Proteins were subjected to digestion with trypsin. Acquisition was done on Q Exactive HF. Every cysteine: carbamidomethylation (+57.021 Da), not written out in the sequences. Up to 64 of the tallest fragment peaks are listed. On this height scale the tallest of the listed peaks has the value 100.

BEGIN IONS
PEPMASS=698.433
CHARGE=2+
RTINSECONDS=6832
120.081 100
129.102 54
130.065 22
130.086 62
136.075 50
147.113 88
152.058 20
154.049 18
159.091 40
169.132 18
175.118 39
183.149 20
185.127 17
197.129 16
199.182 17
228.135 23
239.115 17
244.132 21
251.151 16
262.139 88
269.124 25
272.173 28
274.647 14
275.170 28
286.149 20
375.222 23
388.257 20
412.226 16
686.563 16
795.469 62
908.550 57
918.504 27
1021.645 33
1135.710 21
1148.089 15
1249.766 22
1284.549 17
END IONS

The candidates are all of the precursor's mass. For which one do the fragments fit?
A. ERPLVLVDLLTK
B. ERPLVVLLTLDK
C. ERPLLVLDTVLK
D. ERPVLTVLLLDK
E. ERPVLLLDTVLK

The peptide is ERPVLTVLLLDK (D). A count of matched b and y ions gives 3 for A, 6 for B, 3 for C, 8 for D and 3 for E.

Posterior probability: 99%
Peaks accounted for: y1 (147.113) | y2 (262.139) | y1-NH3 (130.086) | b7 (795.469) | b8 (908.550) | y1-H2O (129.102) | b9 (1021.645) | b2-NH3 (269.124) | y3 (375.222) | b11 (1249.766) | y2-H2O (244.132) | b2 (286.149) | int. PV-CO (169.132) | int. PV (197.129)